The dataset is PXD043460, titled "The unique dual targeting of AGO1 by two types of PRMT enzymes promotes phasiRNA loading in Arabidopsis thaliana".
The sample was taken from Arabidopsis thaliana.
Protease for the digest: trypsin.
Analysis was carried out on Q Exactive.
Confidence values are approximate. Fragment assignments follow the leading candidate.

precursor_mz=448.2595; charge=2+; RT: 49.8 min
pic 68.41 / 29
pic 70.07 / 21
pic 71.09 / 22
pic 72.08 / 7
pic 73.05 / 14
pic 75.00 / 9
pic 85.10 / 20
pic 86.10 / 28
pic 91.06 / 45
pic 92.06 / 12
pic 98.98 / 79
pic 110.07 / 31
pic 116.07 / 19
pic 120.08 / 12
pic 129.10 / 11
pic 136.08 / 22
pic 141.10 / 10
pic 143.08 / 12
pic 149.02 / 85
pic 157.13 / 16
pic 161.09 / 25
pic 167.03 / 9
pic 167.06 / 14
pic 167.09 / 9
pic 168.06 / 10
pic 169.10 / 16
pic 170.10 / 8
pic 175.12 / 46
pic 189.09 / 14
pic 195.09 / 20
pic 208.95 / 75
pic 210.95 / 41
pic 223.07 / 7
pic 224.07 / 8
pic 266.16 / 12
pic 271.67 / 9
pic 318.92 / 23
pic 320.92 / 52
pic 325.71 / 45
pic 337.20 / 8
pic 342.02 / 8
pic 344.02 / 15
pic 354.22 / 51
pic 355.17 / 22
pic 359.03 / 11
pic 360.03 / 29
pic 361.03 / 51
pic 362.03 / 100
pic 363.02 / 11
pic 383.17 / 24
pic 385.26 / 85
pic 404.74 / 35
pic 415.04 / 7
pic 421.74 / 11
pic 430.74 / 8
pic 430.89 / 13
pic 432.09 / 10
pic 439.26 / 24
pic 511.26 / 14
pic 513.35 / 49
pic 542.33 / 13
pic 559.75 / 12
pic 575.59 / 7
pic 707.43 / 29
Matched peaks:
m/z 175.12: y1 +R
m/z 385.26: y3 +PL
m/z 513.35: y4 +K
m/z 325.71: y5++ +H
m/z 707.43: y6 +G
m/z 354.22: y6++
m/z 404.74: y7++ +T
m/z 189.09: b2 +ST
m/z 383.17: b4 +GH
m/z 511.26: b5 +K
m/z 161.09: a2
m/z 355.17: a4
m/z 439.26: precursor-H2O++
m/z 70.07: immonium P
m/z 86.10: immonium L/I
m/z 110.07: immonium H
Best hit: STGHKPLR
Confidence: 98%
PTMs: none; Chemical formula: C38H66N14O11; Theoretical neutral mass: 894.5035 Da; Error: +1.0 ppm; Residues whose order the peaks leave open: P6-L7